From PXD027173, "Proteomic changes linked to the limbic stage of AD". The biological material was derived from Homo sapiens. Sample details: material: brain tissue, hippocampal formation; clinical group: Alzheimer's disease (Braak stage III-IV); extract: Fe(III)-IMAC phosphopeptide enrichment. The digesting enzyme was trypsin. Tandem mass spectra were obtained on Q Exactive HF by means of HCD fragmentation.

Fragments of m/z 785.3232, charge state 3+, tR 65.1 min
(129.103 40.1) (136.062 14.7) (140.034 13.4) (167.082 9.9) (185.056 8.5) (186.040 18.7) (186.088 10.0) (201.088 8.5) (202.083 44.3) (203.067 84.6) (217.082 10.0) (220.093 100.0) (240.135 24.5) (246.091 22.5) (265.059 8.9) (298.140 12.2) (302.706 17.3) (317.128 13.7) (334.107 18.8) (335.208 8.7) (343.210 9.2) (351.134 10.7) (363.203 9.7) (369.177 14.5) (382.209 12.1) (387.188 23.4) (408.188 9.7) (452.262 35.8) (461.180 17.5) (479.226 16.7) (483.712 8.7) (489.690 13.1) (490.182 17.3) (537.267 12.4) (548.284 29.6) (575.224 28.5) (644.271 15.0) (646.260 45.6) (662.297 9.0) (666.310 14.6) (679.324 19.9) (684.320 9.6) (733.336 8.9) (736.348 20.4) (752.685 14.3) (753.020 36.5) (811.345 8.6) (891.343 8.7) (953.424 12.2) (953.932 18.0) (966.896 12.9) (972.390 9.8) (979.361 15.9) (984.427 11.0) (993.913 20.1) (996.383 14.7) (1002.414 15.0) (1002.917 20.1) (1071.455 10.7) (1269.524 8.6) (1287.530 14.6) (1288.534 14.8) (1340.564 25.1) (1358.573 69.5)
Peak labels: 220.093 = y2, 351.134 = y3, 996.383 = y9, 387.188 = b3, 684.320 = b6, 984.427 = b9, 1071.455 = b10, 1287.530 = b12, 644.271 = b12 2+, 1358.573 = b13, 966.896 = b18 2+, 1002.414 = b19 2+, 202.083 = y2-H2O, 203.067 = y2-NH3, 334.107 = y3-NH3, 979.361 = y9-NH3, 240.135 = b2-H2O, 369.177 = b3-H2O, 537.267 = b5-H2O, 666.310 = b6-H2O, 483.712 = b9-H2O 2+, 1269.524 = b12-H2O, 1340.564 = b13-H2O, 811.345 = b16-H3PO4 2+, 953.424 = b19-H3PO4 2+, 186.088 = internal NA, 201.088 = internal AE, 217.082 = internal ES, 246.091 = internal MN, 265.059 = internal PS(+79.97), 298.140 = internal EPA, 317.128 = internal NAM, 382.209 = internal PVNA, 461.180 = internal PS(+79.97)PV, 575.224 = internal PS(+79.97)PVN, 646.260 = internal PS(+79.97)PVNA, 953.932 = b19-H3PO4 2+ M+1, 1002.917 = b19 2+ M+1, 1288.534 = b12 M+1
Plausible peptides:
1. EKEPAEGNESSEAPS(+79.97)PVNAMNS	90%
Formula: C91H145N26O43PS; Error: +2.6 ppm; Bond coverage: 9 of 21; Protein: Neuronal cell adhesion molecule (NRCAM, Q92823); Residues: 1281-1302; Neutral mass: 2352.948 Da; Order not fixed by the main ion series: E1-E3, P4-E6, G7-E9, S11-E12, P14-N18, N21-S22